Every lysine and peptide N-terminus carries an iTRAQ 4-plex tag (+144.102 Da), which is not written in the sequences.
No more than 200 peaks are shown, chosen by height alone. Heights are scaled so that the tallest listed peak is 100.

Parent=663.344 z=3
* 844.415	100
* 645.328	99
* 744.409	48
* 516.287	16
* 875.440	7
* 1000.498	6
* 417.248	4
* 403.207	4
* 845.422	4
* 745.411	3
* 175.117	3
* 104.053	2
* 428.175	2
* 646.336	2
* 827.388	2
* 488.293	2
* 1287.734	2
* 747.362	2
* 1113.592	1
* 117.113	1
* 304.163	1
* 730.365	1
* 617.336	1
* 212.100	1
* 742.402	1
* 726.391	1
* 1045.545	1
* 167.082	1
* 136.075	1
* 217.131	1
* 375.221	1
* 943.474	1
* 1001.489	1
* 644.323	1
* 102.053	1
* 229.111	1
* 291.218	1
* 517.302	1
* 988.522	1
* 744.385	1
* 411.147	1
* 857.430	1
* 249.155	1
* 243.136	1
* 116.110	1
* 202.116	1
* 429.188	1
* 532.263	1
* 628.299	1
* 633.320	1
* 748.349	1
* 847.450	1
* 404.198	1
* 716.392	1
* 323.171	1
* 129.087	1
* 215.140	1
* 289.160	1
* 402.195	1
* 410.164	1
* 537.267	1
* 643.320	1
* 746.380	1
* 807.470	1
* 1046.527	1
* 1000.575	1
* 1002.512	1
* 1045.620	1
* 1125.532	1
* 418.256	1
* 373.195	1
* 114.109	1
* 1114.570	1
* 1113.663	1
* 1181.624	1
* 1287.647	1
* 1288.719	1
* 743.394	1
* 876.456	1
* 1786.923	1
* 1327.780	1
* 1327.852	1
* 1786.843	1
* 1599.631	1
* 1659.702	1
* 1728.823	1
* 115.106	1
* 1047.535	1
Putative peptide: GSNIEVMLGVPNTDLER [very strong, 99%]
Theoretical neutral mass: 1987.0166 Da | Matched intensity: 92% | Backbone bonds with an ion: 16 of 16 | Protein match: glucan endo-1,3-beta-D-glucosidase (COLO4_21320, A0A1R3IU39) | Species: Corchorus olitorius | Stretches of unproven order: none
Interpreted peaks:
| m/z | ion |
|---|---|
| 102.053 | imm(E) |
| 104.053 | imm(M) |
| 114.109 | tag reporter |
| 115.106 | tag reporter |
| 116.110 | tag reporter |
| 117.113 | tag reporter |
| 175.117 | y1 |
| 212.100 | internal PN |
| 215.140 | internal IE-CO |
| 243.136 | internal IE |
| 289.160 | b2 |
| 304.163 | y2 |
| 375.221 | a3 |
| 403.207 | b3 |
| 417.248 | y3 |
| 418.256 | y3 13C |
| 428.175 | internal PNTD |
| 488.293 | a4 |
| 516.287 | b4 |
| 532.263 | y4 |
| 617.336 | a5 |
| 628.299 | b5-NH3 |
| 633.320 | y5 |
| 645.328 | b5 |
| 646.336 | b5 13C |
| 726.391 | b6-H2O |
| 744.409 | b6 |
| 745.411 | b6 13C |
| 747.362 | y6 |
| 827.388 | y7-NH3 |
| 844.415 | y7 |
| 845.422 | y7 13C |
| 847.450 | a7 |
| 857.430 | b7-H2O |
| 875.440 | b7 |
| 876.456 | b7 13C |
| 943.474 | y8 |
| 988.522 | b8 |
| 1000.498 | y9 |
| 1001.489 | y9 13C |
| 1045.545 | b9 |
| 1113.592 | y10 |
| 1786.923 | y16 |

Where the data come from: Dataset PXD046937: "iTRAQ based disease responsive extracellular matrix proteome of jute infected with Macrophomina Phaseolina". Material from Corchorus olitorius was analysed. Experimental condition: run type: fraction series; material: seedling extracellular matrix; extract: CaCl2-extracted cell wall proteins; itraq mix: uninfected control (114), Macrophomina phaseolina infected 24 h (115), 48 h (116), 96 h (117); fraction: SCX fraction 6. Proteins were digested with trypsin. Spectra were acquired on TripleTOF 6600.